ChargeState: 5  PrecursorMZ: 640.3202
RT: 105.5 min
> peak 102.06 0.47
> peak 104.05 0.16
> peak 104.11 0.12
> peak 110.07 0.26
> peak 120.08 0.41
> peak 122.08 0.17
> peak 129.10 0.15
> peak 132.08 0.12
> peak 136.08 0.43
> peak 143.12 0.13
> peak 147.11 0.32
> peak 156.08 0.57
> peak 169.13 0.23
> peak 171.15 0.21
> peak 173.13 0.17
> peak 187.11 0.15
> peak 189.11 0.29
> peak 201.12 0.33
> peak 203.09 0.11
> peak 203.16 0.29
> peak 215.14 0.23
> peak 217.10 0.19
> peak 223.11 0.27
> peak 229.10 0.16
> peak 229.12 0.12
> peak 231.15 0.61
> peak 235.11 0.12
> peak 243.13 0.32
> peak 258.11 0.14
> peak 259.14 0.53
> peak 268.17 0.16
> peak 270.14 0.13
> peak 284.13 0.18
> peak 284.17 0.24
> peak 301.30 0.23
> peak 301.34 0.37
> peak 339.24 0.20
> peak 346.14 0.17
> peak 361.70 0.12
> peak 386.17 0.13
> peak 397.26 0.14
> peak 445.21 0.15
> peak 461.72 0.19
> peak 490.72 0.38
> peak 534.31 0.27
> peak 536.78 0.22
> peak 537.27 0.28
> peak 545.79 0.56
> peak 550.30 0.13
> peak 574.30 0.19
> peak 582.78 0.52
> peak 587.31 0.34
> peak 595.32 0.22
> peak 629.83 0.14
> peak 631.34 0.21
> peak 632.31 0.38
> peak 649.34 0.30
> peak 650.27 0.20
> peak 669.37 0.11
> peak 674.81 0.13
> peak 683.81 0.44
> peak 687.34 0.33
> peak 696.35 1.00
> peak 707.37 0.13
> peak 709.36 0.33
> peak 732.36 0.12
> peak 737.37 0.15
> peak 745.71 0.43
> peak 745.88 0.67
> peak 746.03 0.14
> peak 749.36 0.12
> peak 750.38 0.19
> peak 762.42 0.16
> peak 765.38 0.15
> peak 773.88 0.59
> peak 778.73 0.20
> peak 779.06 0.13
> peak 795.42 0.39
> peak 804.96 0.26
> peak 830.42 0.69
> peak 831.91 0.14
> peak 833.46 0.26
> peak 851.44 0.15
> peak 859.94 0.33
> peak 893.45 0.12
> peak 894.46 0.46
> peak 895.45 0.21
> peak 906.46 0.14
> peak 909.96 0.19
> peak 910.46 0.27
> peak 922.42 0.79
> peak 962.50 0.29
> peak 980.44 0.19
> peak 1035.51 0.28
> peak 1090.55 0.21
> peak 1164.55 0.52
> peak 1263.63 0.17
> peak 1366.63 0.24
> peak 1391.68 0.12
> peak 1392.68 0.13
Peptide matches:
- SLRTEYGDLEVCIEVVDSVQEAIDHIHK, 0.99
Modifications: none; Calculated mass: 3196.5710 Da; Precursor error: -2.0 ppm; Bond coverage: 21 of 27; Protein: Delta-1-pyrroline-5-carboxylate synthase (Aldh18a1, Q9Z110); Residues: 663-690; Organism: Mus musculus; Order not shown by the fragments: S1-L2, R3-E5, G7-D8, D17-S18, A22-I23
Assigned peaks:
147.11	y1
284.17	y2
397.26	y3
534.31	y4
649.34	y5
833.46	y7
962.50	y8
1090.55	y9
545.79	y9^2
595.32	y10^2
1391.68	y12
696.35	y12^2
745.88	y13^2
795.42	y14^2
859.94	y15^2
201.12	b2
587.31	b5
750.38	b6
922.42	b8
461.72	b8^2
1035.51	b9
1164.55	b10
582.78	b10^2
1263.63	b11
632.31	b11^2
1366.63	b12
683.81	b12^2
129.10	y1-H2O
631.34	y5-H2O
536.78	y9-H2O^2
537.27	y9-NH3^2
629.83	y11-H2O^2
687.34	y12-H2O^2
737.37	y13-NH3^2
732.36	b6-H2O
674.81	b12-H2O^2
173.13	a2
187.11	int. SV
189.11	int. CI-CO
203.09	int. VC
215.14	int. LE-CO
217.10	int. CI
243.13	int. LE
258.11	int. QE
346.14	int. CIE
445.21	int. LEVC
102.06	immonium E
110.07	immonium H
136.08	immonium Y
1392.68	y12+i

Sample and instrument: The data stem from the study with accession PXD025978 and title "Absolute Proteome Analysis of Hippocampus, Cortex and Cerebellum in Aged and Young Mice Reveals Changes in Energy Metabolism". Sample source (organism): Mus musculus. Sample details: strain: C57BL/10J; extract: SDS lysate, MED FASP LysC and trypsin digest. Proteins were subjected to digestion with trypsin. Fragmentation was carried out by HCD, with Q Exactive HF as the instrument.